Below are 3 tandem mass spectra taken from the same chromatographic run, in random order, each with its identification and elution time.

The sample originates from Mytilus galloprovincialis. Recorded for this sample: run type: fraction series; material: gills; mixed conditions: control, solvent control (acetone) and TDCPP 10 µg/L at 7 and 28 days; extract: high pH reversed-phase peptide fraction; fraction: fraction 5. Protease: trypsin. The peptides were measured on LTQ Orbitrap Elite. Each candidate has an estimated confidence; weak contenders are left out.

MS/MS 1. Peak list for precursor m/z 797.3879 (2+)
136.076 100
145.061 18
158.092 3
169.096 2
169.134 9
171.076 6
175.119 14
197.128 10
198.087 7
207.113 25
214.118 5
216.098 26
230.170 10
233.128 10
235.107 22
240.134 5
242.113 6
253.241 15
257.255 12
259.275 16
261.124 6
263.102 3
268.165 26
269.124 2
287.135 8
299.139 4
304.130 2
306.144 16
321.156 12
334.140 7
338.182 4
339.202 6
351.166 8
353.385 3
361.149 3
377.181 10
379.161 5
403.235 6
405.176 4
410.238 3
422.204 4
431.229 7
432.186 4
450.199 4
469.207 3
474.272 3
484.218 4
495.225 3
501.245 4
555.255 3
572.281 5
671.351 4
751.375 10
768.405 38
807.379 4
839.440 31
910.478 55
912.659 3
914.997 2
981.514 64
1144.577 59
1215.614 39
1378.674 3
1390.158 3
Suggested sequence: SGAYAYAAAPVAYYR
Confidence: 99%
Peak identities: 136.08: imm Y, 145.06: b2, 158.09: y1-NH3, 169.10: internal AP, 169.13: internal PV-CO, 175.12: y1, 197.13: internal PV, 198.09: b3-H2O, 207.11: internal AY-CO, 214.12: internal AAA, 216.10: b3, 235.11: internal AY, 240.13: internal AAP, 268.17: internal APV, 306.14: internal AYA, 321.16: y2-NH3, 338.18: y2, 339.20: internal AAPV, 351.17: a4, 361.15: b4-H2O, 377.18: internal AYAA, 379.16: b4, 422.20: a5, 431.23: internal PVAY, 432.19: b5-H2O, 450.20: b5, 469.21: internal AYAY, 484.22: y3-NH3, 501.25: y3, 555.26: y4-NH3, 572.28: y4, 671.35: y5, 751.38: y6-NH3, 768.41: y6, 839.44: y7, 910.48: y8, 981.51: y9, 1144.58: y10, 1215.61: y11, 1378.67: y12
Elution time: 107.6 minutes

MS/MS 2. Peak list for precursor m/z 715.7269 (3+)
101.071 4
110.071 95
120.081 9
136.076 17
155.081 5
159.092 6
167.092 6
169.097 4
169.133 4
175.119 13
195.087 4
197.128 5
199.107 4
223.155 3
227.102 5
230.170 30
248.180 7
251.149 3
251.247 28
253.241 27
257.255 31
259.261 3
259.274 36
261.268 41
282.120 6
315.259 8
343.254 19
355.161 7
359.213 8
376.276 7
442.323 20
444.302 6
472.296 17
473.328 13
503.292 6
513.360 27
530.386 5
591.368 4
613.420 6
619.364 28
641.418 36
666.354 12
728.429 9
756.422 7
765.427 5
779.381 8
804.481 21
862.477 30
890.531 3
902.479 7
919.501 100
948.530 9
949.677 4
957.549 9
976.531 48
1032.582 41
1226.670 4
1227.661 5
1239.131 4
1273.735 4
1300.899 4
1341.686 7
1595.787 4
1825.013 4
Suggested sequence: [+229.1629]-IVAQYN[+0.9840]GHLGPVYSLQR
Confidence: 85%
Also possible: another sequence or form (prob. 15%)
Peak identities: 101.07: imm Q, 110.07: imm H, 136.08: imm Y, 155.08: internal GP, 167.09: internal GH-CO, 169.13: internal PV-CO, 175.12: y1, 195.09: internal GH, 197.13: internal PV, 223.16: internal HL-CO, 230.17: whole tag, 251.15: internal HL, 315.26: a1, 343.25: b1, 442.32: b2, 503.29: y4, 513.36: b3, 613.42: a4, 641.42: b4, 666.35: y5, 765.43: y6, 804.48: b5, 862.48: y7, 902.48: b6-NH3, 919.50: b6, 948.53: a7, 976.53: b7, 1032.58: y9, 1226.67: b9, 1341.69: y12
Elution time: 135.7 minutes

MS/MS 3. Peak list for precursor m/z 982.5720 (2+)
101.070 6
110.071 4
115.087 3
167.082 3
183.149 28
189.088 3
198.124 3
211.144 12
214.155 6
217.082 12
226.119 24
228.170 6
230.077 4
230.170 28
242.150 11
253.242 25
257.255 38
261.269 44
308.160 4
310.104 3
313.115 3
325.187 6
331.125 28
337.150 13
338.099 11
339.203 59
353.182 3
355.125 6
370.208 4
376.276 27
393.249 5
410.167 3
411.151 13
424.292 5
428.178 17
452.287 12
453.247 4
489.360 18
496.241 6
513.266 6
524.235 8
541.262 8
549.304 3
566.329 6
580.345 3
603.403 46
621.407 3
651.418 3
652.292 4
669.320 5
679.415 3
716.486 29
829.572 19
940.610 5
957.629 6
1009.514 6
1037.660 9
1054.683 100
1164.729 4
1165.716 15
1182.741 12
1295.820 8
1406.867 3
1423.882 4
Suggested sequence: TDNPIQLQPQLINLK[+229.1629]
Confidence: 99%
Peak identities: 101.07: imm Q, 183.15: internal PI-CO, 189.09: a2, 198.12: internal QP-CO, 211.14: internal PI, 214.16: internal IQ-CO, 217.08: b2, 226.12: internal QP, 230.08: internal DN, 230.17: whole tag, 242.15: internal IQ, 313.12: b3-H2O, 325.19: internal NPI, 331.13: b3, 339.20: internal PIQ, 370.21: internal QLQ, 376.28: y1, 410.17: b4-H2O, 411.15: b4-NH3, 428.18: b4, 452.29: internal PIQL, 453.25: internal NPIQ, 489.36: y2, 513.27: a5, 524.24: b5-NH3, 541.26: b5, 566.33: internal PQLIN, 580.35: internal PIQLQ, 603.40: y3, 652.29: b6-NH3, 669.32: b6, 679.42: internal PQLINL, 716.49: y4, 829.57: y5, 940.61: y6-NH3, 957.63: y6, 1037.66: y7-NH3, 1054.68: y7, 1165.72: y8-NH3, 1182.74: y8, 1295.82: y9, 1406.87: y10-NH3, 1423.88: y10
Elution time: 162.6 minutes